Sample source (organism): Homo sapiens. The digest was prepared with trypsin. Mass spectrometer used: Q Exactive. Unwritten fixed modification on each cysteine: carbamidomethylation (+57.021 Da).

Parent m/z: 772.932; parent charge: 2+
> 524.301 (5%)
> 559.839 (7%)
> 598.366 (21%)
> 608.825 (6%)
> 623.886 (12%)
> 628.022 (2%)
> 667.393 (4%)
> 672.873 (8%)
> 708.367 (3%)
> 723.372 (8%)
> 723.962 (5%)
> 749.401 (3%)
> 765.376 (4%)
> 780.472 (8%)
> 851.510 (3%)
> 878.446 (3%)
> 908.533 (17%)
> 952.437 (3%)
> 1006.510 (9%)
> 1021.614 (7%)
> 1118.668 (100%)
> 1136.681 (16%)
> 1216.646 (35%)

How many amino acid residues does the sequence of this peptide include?
It contains 14 residues.

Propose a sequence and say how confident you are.
1. SIKPLGAIS[Phospho]PVLNR: very high, 99%

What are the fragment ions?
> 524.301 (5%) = ?
> 559.839 (7%) = y11-98^2
> 598.366 (21%) = y5
> 608.825 (6%) = y11^2
> 623.886 (12%) = y12-98^2
> 628.022 (2%) = ?
> 667.393 (4%) = y6-98
> 672.873 (8%) = y12^2
> 708.367 (3%) = ?
> 723.372 (8%) = ?
> 723.962 (5%) = ?
> 749.401 (3%) = ?
> 765.376 (4%) = y6
> 780.472 (8%) = y7-98
> 851.510 (3%) = y8-98
> 878.446 (3%) = y7
> 908.533 (17%) = y9-98
> 952.437 (3%) = ?
> 1006.510 (9%) = y9
> 1021.614 (7%) = y10-98
> 1118.668 (100%) = y11-98
> 1136.681 (16%) = ?
> 1216.646 (35%) = y11

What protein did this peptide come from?
PDZ domain-containing protein 8 (PDZD8, Q8NEN9), residues 530 to 543.

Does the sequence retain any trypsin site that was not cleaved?
Missed cleavages: none.

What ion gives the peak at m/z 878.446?
The peak at m/z 878.446 is assigned to y7, which represents the last 7 residues (ISPVLNR), charge 1+.